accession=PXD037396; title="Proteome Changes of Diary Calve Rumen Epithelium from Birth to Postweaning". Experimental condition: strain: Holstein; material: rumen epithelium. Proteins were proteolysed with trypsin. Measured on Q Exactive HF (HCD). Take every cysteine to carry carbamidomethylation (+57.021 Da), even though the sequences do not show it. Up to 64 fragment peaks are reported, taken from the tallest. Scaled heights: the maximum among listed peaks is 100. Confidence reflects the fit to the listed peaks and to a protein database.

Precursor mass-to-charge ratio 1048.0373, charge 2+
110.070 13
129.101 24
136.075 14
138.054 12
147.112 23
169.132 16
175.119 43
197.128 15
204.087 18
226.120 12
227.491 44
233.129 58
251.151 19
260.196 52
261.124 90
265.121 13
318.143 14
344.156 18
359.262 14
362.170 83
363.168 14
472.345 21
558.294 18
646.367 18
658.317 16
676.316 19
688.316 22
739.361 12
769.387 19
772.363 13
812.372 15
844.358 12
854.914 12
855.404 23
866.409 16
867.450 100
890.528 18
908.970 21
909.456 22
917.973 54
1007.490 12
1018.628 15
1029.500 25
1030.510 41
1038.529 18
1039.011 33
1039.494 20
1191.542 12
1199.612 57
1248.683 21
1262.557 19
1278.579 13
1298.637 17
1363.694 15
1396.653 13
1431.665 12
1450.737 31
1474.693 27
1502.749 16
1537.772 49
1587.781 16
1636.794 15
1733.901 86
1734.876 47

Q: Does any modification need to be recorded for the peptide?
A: None to report.

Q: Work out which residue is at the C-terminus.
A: K, lysine.

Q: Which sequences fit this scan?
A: PYTPVSSDDDKGFVDLVIK - 99%

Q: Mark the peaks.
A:
867.450 y16²⁺
261.124 b2
1733.901 y16
362.170 b3
233.129 a2
917.973 y17²⁺
260.196 y2
1537.772 y14
1039.011 p-H2O²⁺
1450.737 y13
129.101 y1-H2O
147.112 y1
909.456 y17-NH3²⁺
1248.683 y11
472.345 y4
908.970 y17-H2O²⁺
769.387 y14²⁺
1262.557 b12
344.156 b3-H2O
890.528 y8
558.294 b5
169.132 int PV-CO
1363.694 y12
1018.628 y9
197.128 int PV
812.372 b15²⁺
359.262 y3
136.075 immonium Y

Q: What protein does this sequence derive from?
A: NADH-cytochrome b5 reductase 3 (CYB5R3, P07514), residues 93 to 111.

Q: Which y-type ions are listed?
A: y1, y2, y3, y4, y8, y9, y11, y12, y13, y14, y16 and y17.

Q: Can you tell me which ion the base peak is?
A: m/z 867.450, ion y16²⁺, the last 16 residues (PVSSDDDKGFVDLVIK), charge 2+.